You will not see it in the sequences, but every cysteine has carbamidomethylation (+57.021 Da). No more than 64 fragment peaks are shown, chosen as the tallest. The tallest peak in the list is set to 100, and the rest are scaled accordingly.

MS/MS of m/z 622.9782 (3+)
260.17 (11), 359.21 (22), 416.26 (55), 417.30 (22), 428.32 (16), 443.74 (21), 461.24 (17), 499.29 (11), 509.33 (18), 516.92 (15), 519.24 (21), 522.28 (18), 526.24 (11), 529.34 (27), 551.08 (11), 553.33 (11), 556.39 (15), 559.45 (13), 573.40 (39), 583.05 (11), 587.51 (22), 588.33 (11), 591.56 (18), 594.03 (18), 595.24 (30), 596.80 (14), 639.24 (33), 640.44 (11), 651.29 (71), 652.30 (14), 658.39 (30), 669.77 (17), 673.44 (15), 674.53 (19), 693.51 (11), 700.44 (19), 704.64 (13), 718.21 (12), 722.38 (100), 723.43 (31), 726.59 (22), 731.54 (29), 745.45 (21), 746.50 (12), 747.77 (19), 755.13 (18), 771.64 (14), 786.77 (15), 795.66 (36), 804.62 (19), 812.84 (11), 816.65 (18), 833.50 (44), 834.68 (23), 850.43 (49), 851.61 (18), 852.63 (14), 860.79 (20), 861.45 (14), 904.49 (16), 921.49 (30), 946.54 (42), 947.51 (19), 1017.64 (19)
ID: YNQLKDAIAQAEM[Oxidation]DLK
Assignment confidence: 99%
Molecular formula: C80H131N21O28S | Monoisotopic mass: 1865.9193 Da | Precursor error: -3.5 ppm | Share of listed intensity explained: 48% | Backbone bonds with an ion: 11 of 15 | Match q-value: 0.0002
Annotated peaks:
260.17 11 y2 or b2-H2O
359.21 22 unknown
416.26 55 unknown
417.30 22 unknown
428.32 16 unknown
443.74 21 unknown
461.24 17 y8^2+
499.29 11 unknown
509.33 18 unknown
516.92 15 unknown
519.24 21 b4
522.28 18 y4
526.24 11 unknown
529.34 27 unknown
551.08 11 unknown
553.33 11 y10^2+
556.39 15 unknown
559.45 13 unknown
573.40 39 b10^2+
583.05 11 unknown
587.51 22 unknown
588.33 11 unknown
591.56 18 unknown
594.03 18 unknown
595.24 30 unknown
596.80 14 unknown
639.24 33 unknown
640.44 11 unknown
651.29 71 y5
652.30 14 y5 13C
658.39 30 unknown
669.77 17 unknown
673.44 15 b12^2+
674.53 19 unknown
693.51 11 unknown
700.44 19 unknown
704.64 13 unknown
718.21 12 unknown
722.38 100 y6
723.43 31 y6 13C
726.59 22 unknown
731.54 29 y13^2+
745.45 21 unknown
746.50 12 unknown
747.77 19 unknown
755.13 18 unknown
771.64 14 unknown
786.77 15 unknown
795.66 36 y14^2+
804.62 19 b14^2+
812.84 11 unknown
816.65 18 unknown
833.50 44 b7
834.68 23 b7 13C
850.43 49 y7
851.61 18 y7 13C
852.63 14 unknown
860.79 20 unknown
861.45 14 unknown
904.49 16 y8-NH3
921.49 30 y8
946.54 42 b8
947.51 19 b8 13C
1017.64 19 b9

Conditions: Species in the dataset: Mus musculus and Rattus norvegicus. Sample details: material: brain membrane fraction; treatment: affinity purification with anti-NRX1-3; method: Orbitrap Elite, CID top10. Peptides were generated by digestion with trypsin. MS/MS fragmentation: CID. Fragment tolerance: 0.5 m/z.